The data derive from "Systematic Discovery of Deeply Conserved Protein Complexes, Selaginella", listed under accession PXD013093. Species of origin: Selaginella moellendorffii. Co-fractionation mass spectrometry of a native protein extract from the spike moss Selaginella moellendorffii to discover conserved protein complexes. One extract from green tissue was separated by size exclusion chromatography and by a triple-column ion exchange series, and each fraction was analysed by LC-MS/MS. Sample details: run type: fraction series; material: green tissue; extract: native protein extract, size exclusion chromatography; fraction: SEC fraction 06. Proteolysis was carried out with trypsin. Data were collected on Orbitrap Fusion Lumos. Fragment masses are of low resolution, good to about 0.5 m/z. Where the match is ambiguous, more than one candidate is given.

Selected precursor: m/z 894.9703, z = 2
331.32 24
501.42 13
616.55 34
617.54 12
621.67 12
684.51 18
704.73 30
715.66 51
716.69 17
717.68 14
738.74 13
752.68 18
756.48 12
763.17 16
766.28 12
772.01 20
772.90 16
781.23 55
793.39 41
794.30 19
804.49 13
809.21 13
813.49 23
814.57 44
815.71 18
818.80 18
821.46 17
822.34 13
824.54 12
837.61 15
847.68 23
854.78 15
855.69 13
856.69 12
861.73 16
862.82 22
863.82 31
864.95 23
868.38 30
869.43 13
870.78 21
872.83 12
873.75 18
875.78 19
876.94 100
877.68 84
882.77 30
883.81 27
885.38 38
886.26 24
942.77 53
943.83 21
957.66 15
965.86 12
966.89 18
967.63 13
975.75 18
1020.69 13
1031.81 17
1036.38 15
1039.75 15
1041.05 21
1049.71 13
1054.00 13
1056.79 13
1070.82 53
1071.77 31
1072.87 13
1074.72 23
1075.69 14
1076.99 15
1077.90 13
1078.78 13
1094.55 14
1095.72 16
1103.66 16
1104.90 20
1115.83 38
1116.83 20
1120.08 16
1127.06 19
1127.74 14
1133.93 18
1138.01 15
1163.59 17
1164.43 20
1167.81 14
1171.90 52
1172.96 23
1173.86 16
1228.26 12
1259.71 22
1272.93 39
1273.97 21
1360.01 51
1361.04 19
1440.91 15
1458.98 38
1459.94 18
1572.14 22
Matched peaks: 331.32 (y3), 501.42 (y5), 616.55 (y6), 715.66 (y7), 814.57 (y8), 942.77 (y9), 1070.82 (y10), 1171.90 (y11), 1272.93 (y12), 1360.01 (y13), 752.68 (y15(2+)), 781.23 (y16(2+)), 837.61 (y17(2+)), 847.68 (b9), 975.75 (b10), 1074.72 (b11), 1458.98 (b15), 957.66 (b10-H2O), 1056.79 (b11-H2O), 1440.91 (b15-H2O), 617.54 (y6 13C), 716.69 (y7 13C), 815.71 (y8 13C), 943.83 (y9 13C), 1071.77 (y10 13C), 1075.69 (b11 13C), 1172.96 (y11 13C), 1273.97 (y12 13C), 1361.04 (y13 13C), 1459.94 (b15 13C)
ID: DLGGSSTTQQVVDAVIAK [confident, 99%]
Mods: none
Molecular formula: C75H129N21O29
Error: -0.3 ppm
Bonds covered: 13 of 17
From protein: Isopropylmalate dehydrogenase-like domain-containing protein (SELMODRAFT_234763, D8SPP4)
Organism: Selaginella moellendorffii